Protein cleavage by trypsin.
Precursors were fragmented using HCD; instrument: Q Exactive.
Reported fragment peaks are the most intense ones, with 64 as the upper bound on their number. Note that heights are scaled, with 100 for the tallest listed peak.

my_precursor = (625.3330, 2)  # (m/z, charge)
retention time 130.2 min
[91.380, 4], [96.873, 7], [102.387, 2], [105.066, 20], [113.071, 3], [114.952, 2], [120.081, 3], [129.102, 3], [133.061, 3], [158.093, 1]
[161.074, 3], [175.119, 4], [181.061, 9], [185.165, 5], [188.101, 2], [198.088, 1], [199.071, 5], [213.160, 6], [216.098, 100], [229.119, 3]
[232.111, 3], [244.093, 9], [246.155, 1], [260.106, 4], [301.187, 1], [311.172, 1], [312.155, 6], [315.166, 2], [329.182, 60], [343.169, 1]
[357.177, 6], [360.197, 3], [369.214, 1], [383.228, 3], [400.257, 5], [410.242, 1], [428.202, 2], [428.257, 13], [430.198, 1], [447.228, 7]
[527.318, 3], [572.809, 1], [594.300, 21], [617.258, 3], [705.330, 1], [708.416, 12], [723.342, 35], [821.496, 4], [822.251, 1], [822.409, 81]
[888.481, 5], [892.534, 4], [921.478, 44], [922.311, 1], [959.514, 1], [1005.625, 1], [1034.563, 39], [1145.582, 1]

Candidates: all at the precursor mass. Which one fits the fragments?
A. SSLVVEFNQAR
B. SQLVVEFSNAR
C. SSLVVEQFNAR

B, SQLVVEFSNAR.

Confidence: 0.99
Ion assignments:
ion	m/z
Imm-F	120.081
y1-17	158.093
y1	175.119
int. LV-28	185.165
a2	188.101
b2-18	198.088
b2-17	199.071
int. LV	213.160
b2	216.098
int. VE	229.119
y2	246.155
a3	301.187
b3-18	311.172
b3-17	312.155
b3	329.182
y3-17	343.169
y3	360.197
b4-18	410.242
y4	447.228
b5	527.318
y10-18^2+	572.809
y5	594.300
y6-18	705.330
y6	723.342
y7	822.409
y8	921.478
y9	1034.563